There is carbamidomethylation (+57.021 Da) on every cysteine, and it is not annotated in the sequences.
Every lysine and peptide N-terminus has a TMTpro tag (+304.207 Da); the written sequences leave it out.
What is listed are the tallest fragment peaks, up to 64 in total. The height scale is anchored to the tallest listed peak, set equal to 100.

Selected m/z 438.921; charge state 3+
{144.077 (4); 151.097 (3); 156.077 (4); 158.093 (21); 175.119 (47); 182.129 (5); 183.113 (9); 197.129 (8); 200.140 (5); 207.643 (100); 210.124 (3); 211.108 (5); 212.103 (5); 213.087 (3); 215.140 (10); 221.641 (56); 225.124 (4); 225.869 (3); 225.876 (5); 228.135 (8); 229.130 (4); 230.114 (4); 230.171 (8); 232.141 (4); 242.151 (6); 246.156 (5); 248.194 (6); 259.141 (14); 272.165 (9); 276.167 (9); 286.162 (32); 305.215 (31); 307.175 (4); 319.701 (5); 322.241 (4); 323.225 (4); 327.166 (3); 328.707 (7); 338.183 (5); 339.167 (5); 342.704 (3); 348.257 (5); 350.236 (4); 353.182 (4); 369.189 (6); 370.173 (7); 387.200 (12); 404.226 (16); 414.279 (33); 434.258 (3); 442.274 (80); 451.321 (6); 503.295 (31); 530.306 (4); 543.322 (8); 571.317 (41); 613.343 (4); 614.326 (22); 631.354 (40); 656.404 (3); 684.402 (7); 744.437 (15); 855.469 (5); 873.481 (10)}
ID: HEIQVQTR
Conf.: almost certain, 99%
Competing matches: -
Cleavages seen: 7 of 7; From protein: eIF-2-alpha kinase GCN2 (Eif2ak4, D4A7V9); Residues: 1550-1557; Organism: Rattus norvegicus; Observed mass: 1313.741 Da; Residues the ladder does not order: none
Fragment assignments: 158.093 y1-NH3, 175.119 y1, 200.140 int. QV-CO, 212.103 int. QT-H2O, 221.641 b1(2+), 228.135 int. QV, 230.114 int. QT, 242.151 int. IQ, 259.141 y2-NH3, 276.167 y2, 286.162 b2(2+), 305.215 whole tag, 307.175 y5-H2O(2+), 342.704 b3(2+), 387.200 y3-NH3, 404.226 y3, 414.279 a1, 442.274 b1, 503.295 y4, 543.322 a2, 571.317 b2, 613.343 y5-H2O, 614.326 y5-NH3, 631.354 y5, 656.404 a3, 684.402 b3, 744.437 y6, 855.469 y7-H2O, 873.481 y7

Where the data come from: The sample was taken from Rattus norvegicus. Experimental condition: material: whole brain. Enzymatic digestion was performed using trypsin. MS instrument: Orbitrap Fusion | fragmentation: HCD.